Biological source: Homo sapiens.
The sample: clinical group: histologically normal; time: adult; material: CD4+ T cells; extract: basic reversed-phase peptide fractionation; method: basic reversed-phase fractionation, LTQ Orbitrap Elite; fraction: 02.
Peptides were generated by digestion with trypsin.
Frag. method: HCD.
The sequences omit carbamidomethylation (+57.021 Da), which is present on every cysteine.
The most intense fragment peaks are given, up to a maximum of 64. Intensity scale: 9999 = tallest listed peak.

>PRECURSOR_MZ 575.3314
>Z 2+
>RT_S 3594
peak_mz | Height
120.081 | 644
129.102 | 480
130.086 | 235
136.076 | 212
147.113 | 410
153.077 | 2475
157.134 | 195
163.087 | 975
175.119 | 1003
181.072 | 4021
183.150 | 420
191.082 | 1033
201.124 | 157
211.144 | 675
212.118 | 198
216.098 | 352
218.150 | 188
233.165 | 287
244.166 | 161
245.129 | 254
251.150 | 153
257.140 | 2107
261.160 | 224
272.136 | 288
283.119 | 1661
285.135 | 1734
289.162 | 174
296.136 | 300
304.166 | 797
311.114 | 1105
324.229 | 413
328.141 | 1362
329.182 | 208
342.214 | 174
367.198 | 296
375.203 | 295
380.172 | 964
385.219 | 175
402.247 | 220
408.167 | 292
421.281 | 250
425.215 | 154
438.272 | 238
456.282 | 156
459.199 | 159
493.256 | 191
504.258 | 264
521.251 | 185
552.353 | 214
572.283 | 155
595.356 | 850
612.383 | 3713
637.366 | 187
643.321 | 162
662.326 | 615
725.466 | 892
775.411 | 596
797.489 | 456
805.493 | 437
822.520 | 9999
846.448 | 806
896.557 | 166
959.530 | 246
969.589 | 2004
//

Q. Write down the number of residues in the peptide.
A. Residue count: 9.

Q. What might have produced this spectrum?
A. {"(carb)-HFPIPLINR": "very strong"}

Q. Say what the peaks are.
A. immonium F (120.081), a_1 (153.077), y_1 (175.119), b_1 (181.072), int. PI-CO (183.150), int. PI (211.144), int. FP (245.129), y_2-NH3 (272.136), y_2 (289.162), int. IPL (324.229), b_2 (328.141), y_3-NH3 (385.219), y_3 (402.247), int. PIPL (421.281), int. PLIN (438.272), y_5-NH3 (595.356), y_5 (612.383), y_6 (725.466), y_7-NH3 (805.493), y_7 (822.520), y_8 (969.589)

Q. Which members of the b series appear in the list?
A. b1 and b2.